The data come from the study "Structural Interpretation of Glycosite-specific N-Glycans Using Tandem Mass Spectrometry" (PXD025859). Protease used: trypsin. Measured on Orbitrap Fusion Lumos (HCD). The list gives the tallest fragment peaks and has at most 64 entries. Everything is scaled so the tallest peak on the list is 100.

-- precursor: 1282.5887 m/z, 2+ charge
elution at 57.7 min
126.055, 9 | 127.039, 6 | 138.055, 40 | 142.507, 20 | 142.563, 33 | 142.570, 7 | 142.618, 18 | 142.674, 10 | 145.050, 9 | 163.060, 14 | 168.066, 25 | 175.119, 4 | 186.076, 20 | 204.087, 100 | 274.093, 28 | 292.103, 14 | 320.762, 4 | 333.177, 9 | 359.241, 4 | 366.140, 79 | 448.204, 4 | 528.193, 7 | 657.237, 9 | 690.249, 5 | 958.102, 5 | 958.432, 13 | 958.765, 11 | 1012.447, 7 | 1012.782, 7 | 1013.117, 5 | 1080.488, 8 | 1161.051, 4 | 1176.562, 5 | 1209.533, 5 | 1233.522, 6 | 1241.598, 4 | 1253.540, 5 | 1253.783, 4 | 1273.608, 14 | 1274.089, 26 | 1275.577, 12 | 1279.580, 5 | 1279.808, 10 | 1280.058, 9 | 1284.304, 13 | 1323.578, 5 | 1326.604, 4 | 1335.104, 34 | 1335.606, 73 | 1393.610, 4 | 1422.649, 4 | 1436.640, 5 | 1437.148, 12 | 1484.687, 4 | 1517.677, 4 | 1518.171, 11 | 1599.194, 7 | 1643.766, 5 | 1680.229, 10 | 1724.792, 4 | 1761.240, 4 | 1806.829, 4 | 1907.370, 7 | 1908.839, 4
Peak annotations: {"y3 +GEK": 333.177, "y4 +D": 448.204, "y9": 1080.488, "y10 +E": 1209.533, "y11 +N": 1323.578, "y12 +V": 1422.649, "y22²⁺": 1161.051, "b13": 1241.598, "b15 +NE": 1484.687, "p-NH3²⁺": 1274.089}
Hits: {"NETGGGEGVEVLVNEPYEKDDGEK": "90%"}
Mods: none | Theoretical neutral mass: 2563.1562 Da | Error: +2.6 ppm | Intensity explained: 8% | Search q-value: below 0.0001 | From protein: Phosphatidylinositol transfer protein alpha isoform (Pitpna, P53810) | Location: 32-55 | Organism: Mus musculus | Residues whose order the peaks leave open: N1-E2, T3-L12, P16-D20, G22-K24